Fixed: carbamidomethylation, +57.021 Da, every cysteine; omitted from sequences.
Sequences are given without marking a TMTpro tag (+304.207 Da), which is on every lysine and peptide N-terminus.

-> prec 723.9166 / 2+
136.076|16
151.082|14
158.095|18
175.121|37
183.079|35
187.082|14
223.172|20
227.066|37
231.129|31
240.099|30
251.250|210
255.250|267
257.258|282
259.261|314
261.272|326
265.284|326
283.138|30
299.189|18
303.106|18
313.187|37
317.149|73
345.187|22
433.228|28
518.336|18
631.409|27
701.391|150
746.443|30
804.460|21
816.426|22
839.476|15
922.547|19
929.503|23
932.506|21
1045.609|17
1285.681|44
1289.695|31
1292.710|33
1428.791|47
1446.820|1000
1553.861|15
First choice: NVLDGELLNR - 90%
Molecular formula: C56[13C]7H108N16[15N]2O20 | Calculated monoisotopic mass: 1445.8163 Da | Precursor mass error: +1.6 ppm | Explained intensity: 10% | Bonds covered: 6 of 9 | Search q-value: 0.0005
Ion assignments: 158.095 is y1-NH3 | 175.121 is y1 | 518.336 is b2 | 631.409 is b3 | 701.391 is y6 | 746.443 is b4 | 816.426 is y7 | 929.503 is y8 | 932.506 is b6 | 1045.609 is b7

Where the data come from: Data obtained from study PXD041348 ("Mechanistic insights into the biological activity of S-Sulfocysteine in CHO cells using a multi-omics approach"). organism=Cricetulus griseus. Recorded for this sample: run type: fraction series; strain: CHO-K1 GS; material: cells; extract: tryptic peptides, high pH reversed-phase fraction; fraction: fraction 2. Digest: trypsin. Analysis was carried out on timsTOF Pro.